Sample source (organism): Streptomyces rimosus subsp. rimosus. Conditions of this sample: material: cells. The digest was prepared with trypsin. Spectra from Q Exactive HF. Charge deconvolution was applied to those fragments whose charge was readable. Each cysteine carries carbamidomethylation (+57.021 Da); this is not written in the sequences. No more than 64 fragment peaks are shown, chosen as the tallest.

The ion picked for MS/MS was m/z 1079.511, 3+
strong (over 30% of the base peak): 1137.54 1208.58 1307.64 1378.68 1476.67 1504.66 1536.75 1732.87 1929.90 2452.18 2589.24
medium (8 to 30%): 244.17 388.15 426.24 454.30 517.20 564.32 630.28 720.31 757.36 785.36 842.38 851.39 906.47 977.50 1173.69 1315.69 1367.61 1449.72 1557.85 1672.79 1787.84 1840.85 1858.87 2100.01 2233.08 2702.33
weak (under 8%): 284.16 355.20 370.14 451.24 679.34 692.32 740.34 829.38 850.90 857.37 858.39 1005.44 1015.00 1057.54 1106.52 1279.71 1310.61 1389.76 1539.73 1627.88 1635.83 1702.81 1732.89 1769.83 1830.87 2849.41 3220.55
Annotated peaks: 451.24 is y3; 564.32 is y4; 679.34 is y5; 906.47 is y7; 977.50 is y8; 1137.54 is y9; 1208.58 is y10; 1307.64 is y11; 1378.68 is y12; 1449.72 is y13; 1536.75 is y14; 1635.83 is y15; 1732.87 is y16; 2452.18 is y23; 2589.24 is y24; 2702.33 is y25; 2849.41 is y26; 388.15 is b4; 785.36 is b7; 842.38 is b8; 1005.44 is b9; 1367.61 is b13; 1504.66 is b14; 850.90 is b16(2+); 1787.84 is b17; 1858.87 is b18; 1929.90 is b19; 1015.00 is b20(2+); 2100.01 is b21; 370.14 is b4-18; 517.20 is b5-18; 1769.83 is b17-18; 1840.85 is b18-18; 757.36 is a7; 1476.67 is a14; 1830.87 is a18; 284.16 is int(PVS); 355.20 is int(PVSA); 426.24 is int(PVSAA); 851.39 is b16(2+)+i
Peptide call: GDNTFLHGYTFGGHPVSAAVACANLDIFER
Chance of being right: 99%
Elemental formula: C144H210N40O44S | Calculated mass: 3235.5145 Da | Explained intensity: 83% | Bond coverage: 20 of 29 | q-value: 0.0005 | Species: Streptomyces rimosus | Observed mass: 3235.511 Da | Order taken from the database: G1-T4, T10-G13, N24-L25, F28-R30